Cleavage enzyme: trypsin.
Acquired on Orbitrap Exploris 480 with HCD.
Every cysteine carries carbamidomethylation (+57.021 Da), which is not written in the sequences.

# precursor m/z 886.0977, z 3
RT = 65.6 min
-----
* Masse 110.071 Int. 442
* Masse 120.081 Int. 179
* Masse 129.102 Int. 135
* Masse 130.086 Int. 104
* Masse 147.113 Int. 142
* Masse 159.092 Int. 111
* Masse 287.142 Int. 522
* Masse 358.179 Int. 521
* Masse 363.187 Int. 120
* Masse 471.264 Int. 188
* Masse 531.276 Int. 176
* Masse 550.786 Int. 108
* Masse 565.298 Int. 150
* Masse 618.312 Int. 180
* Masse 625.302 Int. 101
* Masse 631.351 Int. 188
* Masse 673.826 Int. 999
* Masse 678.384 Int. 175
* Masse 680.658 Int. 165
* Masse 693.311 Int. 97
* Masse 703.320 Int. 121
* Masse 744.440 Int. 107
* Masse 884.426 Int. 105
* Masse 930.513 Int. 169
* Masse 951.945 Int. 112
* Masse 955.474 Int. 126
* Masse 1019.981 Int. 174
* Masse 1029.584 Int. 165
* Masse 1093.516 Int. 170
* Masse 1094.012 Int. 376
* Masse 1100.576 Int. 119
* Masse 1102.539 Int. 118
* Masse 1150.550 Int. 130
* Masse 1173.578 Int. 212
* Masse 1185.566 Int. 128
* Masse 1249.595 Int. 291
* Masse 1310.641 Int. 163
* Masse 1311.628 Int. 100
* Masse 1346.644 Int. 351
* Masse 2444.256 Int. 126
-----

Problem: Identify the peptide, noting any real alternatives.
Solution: {"(ac)-MLAIFHEAFAHPPEELYSPASEK": 0.99}

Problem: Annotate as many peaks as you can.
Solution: 110.071 = imm. H | 120.081 = imm. F | 129.102 = y1-H2O | 130.086 = y1-NH3 | 147.113 = y1 | 287.142 = b2 | 358.179 = b3 | 363.187 = y3 | 471.264 = b4 | 531.276 = y5 | 618.312 = y6 | 625.302 = y11++ | 673.826 = y12++ | 884.426 = b7 | 955.474 = b8 | 1019.981 = b17++ | 1093.516 = y19++ | 1094.012 = y19++ 13C | 1102.539 = b9 | 1173.578 = b10 | 1185.566 = y21++ | 1249.595 = y11 | 1310.641 = b11 | 1346.644 = y12

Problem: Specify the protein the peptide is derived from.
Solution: BnaC01g19640D protein (BnaC01g19640D, A0A078GW05, Brassica napus), residues 1 to 23 (other genes whose proteins hold it: 1).